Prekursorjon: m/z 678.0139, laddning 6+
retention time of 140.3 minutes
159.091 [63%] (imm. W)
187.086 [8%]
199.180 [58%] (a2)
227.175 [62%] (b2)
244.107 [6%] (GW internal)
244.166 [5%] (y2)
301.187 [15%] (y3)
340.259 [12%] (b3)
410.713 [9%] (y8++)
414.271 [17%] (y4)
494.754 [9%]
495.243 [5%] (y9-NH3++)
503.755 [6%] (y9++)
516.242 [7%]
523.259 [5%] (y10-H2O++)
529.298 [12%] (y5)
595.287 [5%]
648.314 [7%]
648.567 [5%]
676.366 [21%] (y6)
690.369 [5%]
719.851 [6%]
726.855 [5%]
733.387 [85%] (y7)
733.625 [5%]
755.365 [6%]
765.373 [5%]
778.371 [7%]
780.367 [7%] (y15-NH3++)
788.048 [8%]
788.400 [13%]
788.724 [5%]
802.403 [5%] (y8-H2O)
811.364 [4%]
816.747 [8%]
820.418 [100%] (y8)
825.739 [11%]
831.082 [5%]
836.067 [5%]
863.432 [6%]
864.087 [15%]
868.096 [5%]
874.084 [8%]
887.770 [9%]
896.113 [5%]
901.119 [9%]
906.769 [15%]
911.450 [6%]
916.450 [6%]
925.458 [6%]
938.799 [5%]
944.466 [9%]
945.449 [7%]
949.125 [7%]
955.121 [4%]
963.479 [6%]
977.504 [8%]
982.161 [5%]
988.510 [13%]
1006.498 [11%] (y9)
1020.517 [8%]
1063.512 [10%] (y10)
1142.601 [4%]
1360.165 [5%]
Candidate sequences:
1. LLLPVDHVEGKEFSNDTEHKVVDVIDAGWSGFDIGPK (prob. 0.90)
Precursor error: +0.6 ppm; Precursor neutral mass: 4062.040 Da

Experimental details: Experimental condition: material: cell lysate; treatment: vehicle (DMSO); time: 4 h. Digested with trypsin. The peptides were measured on Orbitrap Fusion.